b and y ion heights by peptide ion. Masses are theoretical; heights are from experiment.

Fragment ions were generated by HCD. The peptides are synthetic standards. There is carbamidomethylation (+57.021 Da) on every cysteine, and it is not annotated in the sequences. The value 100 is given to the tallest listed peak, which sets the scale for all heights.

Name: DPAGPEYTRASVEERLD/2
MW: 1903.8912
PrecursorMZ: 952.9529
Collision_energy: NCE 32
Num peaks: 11
284.124 2 b3
403.230 3 y3
532.273 7 y4
669.836 2 y11^2
811.394 3 y14^2
829.892 3 b15^2
846.913 3 y15^2
847.416 3 y7
886.434 5 b16^2
895.439 100 y16^2
1373.633 2 b13

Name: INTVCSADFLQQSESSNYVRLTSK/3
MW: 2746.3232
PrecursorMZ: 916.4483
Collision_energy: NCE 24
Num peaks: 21
147.113 2 y1
228.134 29 b2
329.182 27 b3
428.250 6 b4
604.378 3 y5
685.849 2 y12^2
749.878 3 y13^2
813.908 7 y14^2
861.377 2 b8
870.450 8 y15^2
943.984 12 y16^2
1001.497 13 y17^2
1037.016 16 y18^2
1080.532 40 y19^2
1154.616 3 y10
1160.547 100 y20^2
1210.082 30 y21^2
1260.605 35 y22^2
1317.627 7 y23^2
1370.691 2 y12
1498.750 3 y13

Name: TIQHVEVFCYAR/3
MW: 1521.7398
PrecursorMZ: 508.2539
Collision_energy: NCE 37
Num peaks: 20
175.119 34 y1
205.113 1 y3^2
215.139 20 b2
246.156 18 y2
285.129 5 y4^2
343.198 3 b3
354.687 4 b6^2
358.663 2 y5^2
409.219 60 y3
480.257 23 b4
569.250 100 y4
579.325 22 b5
590.782 7 y9^2
708.367 45 b6
716.318 68 y5
807.436 14 b7
815.387 29 y6
944.429 41 y7
1043.498 35 y8
1180.557 3 y9

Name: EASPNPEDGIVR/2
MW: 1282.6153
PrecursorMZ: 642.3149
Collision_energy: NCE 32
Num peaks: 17
175.119 6 y1
201.087 9 b2
274.187 5 y2
288.119 3 b3
387.271 1 y3
393.211 18 y7^2
444.293 19 y4
450.233 5 y8^2
498.759 26 y9^2
542.275 9 y10^2
559.320 10 y5
688.362 5 y6
785.415 100 y7
899.458 13 y8
996.511 28 y9
1083.543 5 y10
1154.580 1 y11

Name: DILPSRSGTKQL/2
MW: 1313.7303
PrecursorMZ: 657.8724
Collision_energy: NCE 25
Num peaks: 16
229.118 54 b2
260.160 16 y2
342.202 20 b3
388.255 3 y3
487.275 78 y9^2
543.817 60 y10^2
546.325 2 y5
592.325 48 b11^2
600.359 19 y11^2
633.357 2 y6
682.388 2 b6
876.490 4 y8
927.489 5 b9
973.543 100 y9
1055.584 42 b10
1086.627 11 y10

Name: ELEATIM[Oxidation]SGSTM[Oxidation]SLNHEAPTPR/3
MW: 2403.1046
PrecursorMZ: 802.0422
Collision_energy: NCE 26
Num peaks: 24
243.134 14 b2
272.172 4 y2
372.177 12 b3
443.214 3 b4
461.230 3 y8^2
470.272 10 y4
541.309 12 y5
544.261 7 b5
561.289 4 y10^2
634.806 3 y11^2
657.345 4 b6
670.352 4 y6
685.330 9 y12^2
728.846 8 y13^2
757.357 26 y14^2
800.873 64 y15^2
807.411 5 y7
874.391 100 y16^2
921.454 4 y8
930.933 51 y17^2
981.456 40 y18^2
1016.975 27 y19^2
1081.496 16 y20^2
1121.570 3 y10

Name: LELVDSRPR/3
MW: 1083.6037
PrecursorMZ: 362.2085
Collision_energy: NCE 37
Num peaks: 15
136.589 1 y2^2
175.119 16 y1
214.640 2 y3^2
243.134 16 b2
258.156 100 y4^2
272.172 33 y2
315.670 5 y5^2
365.204 8 y6^2
421.746 15 y7^2
428.273 1 y3
486.267 4 y8^2
515.305 9 y4
630.332 7 y5
729.400 4 y6
842.484 1 y7